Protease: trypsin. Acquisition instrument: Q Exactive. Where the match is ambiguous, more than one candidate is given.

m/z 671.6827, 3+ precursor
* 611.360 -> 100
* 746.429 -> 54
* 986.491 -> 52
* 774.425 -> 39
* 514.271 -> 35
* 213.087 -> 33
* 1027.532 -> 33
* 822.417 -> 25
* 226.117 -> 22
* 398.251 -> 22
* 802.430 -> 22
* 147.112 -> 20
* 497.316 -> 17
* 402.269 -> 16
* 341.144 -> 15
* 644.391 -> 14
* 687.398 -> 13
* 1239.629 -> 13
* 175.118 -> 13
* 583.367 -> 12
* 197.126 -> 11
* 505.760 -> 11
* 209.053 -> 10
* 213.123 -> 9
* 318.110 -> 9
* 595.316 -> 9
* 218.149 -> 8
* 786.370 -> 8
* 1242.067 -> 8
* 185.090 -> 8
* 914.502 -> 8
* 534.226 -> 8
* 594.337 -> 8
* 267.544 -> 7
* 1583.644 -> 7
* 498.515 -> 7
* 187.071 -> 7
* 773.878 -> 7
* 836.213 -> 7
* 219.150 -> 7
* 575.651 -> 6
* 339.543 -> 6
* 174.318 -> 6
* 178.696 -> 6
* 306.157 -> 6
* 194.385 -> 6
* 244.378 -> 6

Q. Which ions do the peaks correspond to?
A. 147.112 = y(1); 218.149 = y(2); 402.269 = y(4); 687.398 = y(7); 802.430 = y(8); 1027.532 = y(10); 514.271 = y(10)²⁺; 1239.629 = y(12); 398.251 = b(4); 497.316 = b(5); 611.360 = b(6); 774.425 = b(7); 986.491 = b(9); 505.760 = y(10)-NH3²⁺; 594.337 = b(6)-NH3; 583.367 = a(6); 746.429 = a(7); 185.090 = internal PD-CO; 187.071 = internal DA; 213.087 = internal PD; 226.117 = internal PQ; 341.144 = internal DPQ

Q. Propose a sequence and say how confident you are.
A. RGIAVNYPDPQDGLDALAK
Conf.: confident

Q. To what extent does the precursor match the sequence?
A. Theoretical m/z 671.6848; mass error -3.2 ppm.

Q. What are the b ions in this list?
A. b4, b5, b6, b7 and b9.

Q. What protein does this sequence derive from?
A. Nicotinate-nucleotide--dimethylbenzimidazole phosphoribosyltransferase (cobT, A0A0K2GBR3), residues 220 to 238.

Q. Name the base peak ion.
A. The ion b(6) accounts for m/z 611.360: the first 6 residues (RGIAVN), charge 1+.